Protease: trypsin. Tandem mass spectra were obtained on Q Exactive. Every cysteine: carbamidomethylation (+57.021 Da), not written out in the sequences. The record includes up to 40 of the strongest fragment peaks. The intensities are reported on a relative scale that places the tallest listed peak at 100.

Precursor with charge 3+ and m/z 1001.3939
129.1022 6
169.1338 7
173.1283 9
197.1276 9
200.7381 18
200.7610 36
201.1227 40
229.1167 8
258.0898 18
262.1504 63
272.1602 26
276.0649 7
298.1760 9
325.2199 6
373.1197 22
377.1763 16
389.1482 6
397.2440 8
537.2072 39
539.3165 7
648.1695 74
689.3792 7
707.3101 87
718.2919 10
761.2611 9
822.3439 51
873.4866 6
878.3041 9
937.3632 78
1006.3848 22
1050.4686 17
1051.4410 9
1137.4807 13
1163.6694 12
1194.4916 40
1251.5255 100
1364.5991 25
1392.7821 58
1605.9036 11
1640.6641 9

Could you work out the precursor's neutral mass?
(m/z − 1.00728) × 3 = 3001.160 Da.

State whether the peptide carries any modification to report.
None.

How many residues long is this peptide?
27 residues.

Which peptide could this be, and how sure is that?
DISDSEACLPCDCDLGGSLDDGICDSR
Confidence: 99%

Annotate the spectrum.
201.12 → a(2)
229.12 → b(2)
258.09 → internal PC
262.15 → y(2)
276.06 → internal CD
377.18 → y(3)
389.15 → internal CDL
537.21 → y(4)
648.17 → internal PCDCD
707.31 → y(6)
718.29 → b(7)
761.26 → internal PCDCDL
822.34 → y(7)
878.30 → b(8)
937.36 → y(8)
1006.38 → y(18)++
1050.47 → y(9)
1137.48 → y(10)
1194.49 → y(11)
1251.53 → y(12)
1364.60 → y(13)

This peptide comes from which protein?
Laminin subunit beta-2 (LOC726736, A0A7M7H5U2), residues 419 to 445.

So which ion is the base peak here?
m/z 1251.5255 is labelled y(12), which refers to the last 12 residues (GGSLDDGICDSR), charge 1+.

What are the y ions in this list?
y2, y3, y4, y6, y7, y8, y9, y10, y11, y12, y13 and y18.

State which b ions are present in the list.
b2, b7 and b8.